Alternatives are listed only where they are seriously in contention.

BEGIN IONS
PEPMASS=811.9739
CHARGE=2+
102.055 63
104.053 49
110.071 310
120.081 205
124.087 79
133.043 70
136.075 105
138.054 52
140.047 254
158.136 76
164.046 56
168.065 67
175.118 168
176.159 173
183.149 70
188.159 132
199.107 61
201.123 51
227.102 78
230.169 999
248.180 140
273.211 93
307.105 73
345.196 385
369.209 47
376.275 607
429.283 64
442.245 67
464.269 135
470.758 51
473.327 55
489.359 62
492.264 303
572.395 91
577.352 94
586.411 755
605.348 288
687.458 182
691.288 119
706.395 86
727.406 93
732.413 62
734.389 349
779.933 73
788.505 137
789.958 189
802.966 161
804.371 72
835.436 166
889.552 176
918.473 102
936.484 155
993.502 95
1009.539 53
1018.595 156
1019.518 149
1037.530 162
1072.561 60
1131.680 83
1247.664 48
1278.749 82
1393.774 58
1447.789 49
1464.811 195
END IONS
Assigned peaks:
102.055 → imm(E)
120.081 → imm(F)
199.107 → int. TP
230.169 → cleaved tag
345.196 → b1
376.275 → y1
464.269 → a2
489.359 → y2
492.264 → b2
577.352 → a3
586.411 → y3
605.348 → b3
687.458 → y4
706.395 → a4
734.389 → b4
788.505 → y5
802.966 → precursor-H2O^2
835.436 → b5
889.552 → y6
918.473 → b6-H2O
936.484 → b6
1009.539 → a7
1018.595 → y7
1019.518 → b7-H2O
1037.530 → b7
1131.680 → y8
1247.664 → b9
1278.749 → y9
Best hit: [+229.1629]-DFLETTTPLK[+229.1629] (almost certain)
Monoisotopic mass: 1621.9333 Da; Intensity explained: 64%; Observed mass: 1621.933 Da

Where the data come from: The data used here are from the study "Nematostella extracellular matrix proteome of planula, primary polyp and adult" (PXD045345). The sample originates from Nematostella vectensis. The sample: material: decellularized mesoglea (extracellular matrix). The protein sample was treated with trypsin for digestion. The spectra were recorded on Q Exactive.